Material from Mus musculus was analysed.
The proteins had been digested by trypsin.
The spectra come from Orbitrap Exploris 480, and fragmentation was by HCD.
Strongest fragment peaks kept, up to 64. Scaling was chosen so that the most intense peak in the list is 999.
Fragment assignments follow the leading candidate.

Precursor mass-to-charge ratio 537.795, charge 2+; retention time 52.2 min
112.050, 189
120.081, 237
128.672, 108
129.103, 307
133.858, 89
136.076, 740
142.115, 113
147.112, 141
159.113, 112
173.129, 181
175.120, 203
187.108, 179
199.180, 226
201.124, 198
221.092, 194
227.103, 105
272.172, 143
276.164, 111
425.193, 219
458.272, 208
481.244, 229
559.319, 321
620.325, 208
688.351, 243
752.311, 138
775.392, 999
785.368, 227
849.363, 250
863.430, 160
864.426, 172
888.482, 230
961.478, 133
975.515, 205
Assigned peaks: 175.120 y1 +R, 272.172 y2 +P, 458.272 y4 +VS, 559.319 y5 +T, 688.351 y6 +E, 775.392 y7 +S, 888.482 y8 +I, 975.515 y9 +S, 187.108 b2 +VS, 159.113 a2
Putative peptide: VSISETVSPR
Posterior probability: 0.99
Modified residues: none
Formula: C45H79N13O17
Theoretical neutral mass: 1073.5717 Da
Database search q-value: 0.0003
Taxon: Mus musculus
Neutral mass: 1073.575 Da